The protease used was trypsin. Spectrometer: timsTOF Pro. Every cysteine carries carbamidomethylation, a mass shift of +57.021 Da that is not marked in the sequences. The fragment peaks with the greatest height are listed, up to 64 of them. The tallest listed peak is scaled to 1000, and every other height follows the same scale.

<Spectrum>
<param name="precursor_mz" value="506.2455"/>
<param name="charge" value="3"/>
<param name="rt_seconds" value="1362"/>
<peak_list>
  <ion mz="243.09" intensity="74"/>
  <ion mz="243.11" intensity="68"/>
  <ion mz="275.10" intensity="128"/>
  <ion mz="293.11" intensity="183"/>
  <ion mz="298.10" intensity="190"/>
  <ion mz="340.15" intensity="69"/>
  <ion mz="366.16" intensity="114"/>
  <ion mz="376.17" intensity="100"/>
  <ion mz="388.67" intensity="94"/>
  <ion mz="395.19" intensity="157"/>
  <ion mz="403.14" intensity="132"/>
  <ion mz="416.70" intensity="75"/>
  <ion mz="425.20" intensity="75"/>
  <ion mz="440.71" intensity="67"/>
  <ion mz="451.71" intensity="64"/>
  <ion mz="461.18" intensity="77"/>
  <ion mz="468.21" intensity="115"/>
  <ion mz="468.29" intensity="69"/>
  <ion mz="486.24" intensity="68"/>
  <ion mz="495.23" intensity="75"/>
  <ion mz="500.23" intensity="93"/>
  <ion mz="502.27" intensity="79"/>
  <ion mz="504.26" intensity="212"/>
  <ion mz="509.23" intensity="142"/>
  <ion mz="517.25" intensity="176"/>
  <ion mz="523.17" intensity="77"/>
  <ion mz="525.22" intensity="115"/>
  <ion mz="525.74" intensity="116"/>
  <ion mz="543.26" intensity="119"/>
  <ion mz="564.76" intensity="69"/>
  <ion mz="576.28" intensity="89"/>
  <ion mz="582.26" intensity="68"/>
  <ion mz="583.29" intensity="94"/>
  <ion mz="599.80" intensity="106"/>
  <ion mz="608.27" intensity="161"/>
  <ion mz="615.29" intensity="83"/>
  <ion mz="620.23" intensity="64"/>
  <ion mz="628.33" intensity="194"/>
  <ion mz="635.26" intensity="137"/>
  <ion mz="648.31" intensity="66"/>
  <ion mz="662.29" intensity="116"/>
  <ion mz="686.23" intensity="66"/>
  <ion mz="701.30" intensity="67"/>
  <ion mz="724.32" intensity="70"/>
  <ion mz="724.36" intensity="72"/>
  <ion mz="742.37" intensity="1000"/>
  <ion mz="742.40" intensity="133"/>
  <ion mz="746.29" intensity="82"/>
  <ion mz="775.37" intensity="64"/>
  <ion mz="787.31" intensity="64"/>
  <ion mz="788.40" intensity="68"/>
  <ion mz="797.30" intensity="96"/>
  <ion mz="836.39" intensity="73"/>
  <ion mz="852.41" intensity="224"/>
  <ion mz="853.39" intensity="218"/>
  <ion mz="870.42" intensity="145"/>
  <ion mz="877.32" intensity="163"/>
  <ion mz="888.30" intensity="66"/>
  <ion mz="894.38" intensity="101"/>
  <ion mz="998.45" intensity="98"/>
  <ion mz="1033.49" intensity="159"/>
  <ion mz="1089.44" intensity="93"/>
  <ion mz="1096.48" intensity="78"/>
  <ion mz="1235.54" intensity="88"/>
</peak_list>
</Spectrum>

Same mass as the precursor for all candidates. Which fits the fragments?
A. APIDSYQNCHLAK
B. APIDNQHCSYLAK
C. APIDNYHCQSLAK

The peptide is APIDSYQNCHLAK (A). b and y ions with a match: 8 for A, 1 for B and 1 for C.

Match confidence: secure, 99%
Ion assignments: 403.14 [int QNC], 468.29 [y4], 517.25 [y8(2+)], 525.22 [int NCHL], 628.33 [y5], 742.37 [y6], 775.37 [b7], 853.39 [y7-17], 870.42 [y7], 1033.49 [y8], 1235.54 [y10]